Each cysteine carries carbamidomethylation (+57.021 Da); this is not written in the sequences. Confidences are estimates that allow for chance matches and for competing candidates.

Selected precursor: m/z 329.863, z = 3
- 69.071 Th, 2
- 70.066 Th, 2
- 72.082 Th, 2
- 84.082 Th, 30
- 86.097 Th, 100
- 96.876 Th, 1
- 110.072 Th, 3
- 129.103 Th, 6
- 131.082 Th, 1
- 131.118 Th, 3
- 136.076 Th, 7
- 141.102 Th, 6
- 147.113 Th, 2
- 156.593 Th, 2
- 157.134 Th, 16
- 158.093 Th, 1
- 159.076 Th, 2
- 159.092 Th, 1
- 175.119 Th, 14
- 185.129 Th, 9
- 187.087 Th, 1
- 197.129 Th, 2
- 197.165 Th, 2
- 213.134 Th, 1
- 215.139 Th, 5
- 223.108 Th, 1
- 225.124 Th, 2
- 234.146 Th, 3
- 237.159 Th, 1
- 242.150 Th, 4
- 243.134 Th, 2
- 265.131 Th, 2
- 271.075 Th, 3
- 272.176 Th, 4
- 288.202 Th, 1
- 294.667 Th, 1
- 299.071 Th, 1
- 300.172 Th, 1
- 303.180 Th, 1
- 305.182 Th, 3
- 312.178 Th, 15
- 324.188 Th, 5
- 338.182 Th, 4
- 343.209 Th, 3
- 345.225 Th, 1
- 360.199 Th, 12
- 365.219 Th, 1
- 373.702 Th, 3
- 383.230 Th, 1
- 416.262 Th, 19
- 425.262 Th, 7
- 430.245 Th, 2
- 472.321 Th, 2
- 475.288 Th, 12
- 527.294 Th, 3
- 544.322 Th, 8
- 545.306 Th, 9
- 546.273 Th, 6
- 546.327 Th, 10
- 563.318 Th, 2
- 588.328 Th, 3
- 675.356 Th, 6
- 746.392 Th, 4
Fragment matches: 175.12 -> y1 +R, 312.18 -> y2 +H, 156.59 -> y2 2+, 425.26 -> y3 +I, 213.13 -> y3 2+, 588.33 -> y4 +Y, 294.67 -> y4 2+, 675.36 -> y5 +S, 338.18 -> y5 2+, 746.39 -> y6 +A, 373.70 -> y6 2+, 430.25 -> y7 2+ +L, 563.32 -> b5, 158.09 -> y1-NH3, 383.23 -> b4-NH3, 545.31 -> b5-H2O, 324.19 -> precursor-NH3 3+, 131.08 -> internal-AS-CO, 157.13 -> internal-LA-CO, 159.08 -> internal-AS, 185.13 -> internal-LA, 84.08 -> immonium K-NH3, 86.10 -> immonium L/I, 110.07 -> immonium H, 136.08 -> immonium Y
Best hit: KLASYIHR (99%)
Mods: none
Calculated monoisotopic mass: 986.5661 Da
Bond coverage: 7 of 7
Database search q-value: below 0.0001
Precursor neutral mass: 986.567 Da

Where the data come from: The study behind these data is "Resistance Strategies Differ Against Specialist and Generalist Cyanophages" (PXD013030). Experimental condition: organism: Synechococcus; treatment: cyanophage infection. Digestion enzyme: trypsin. Instrument = Q Exactive; fragmentation = HCD.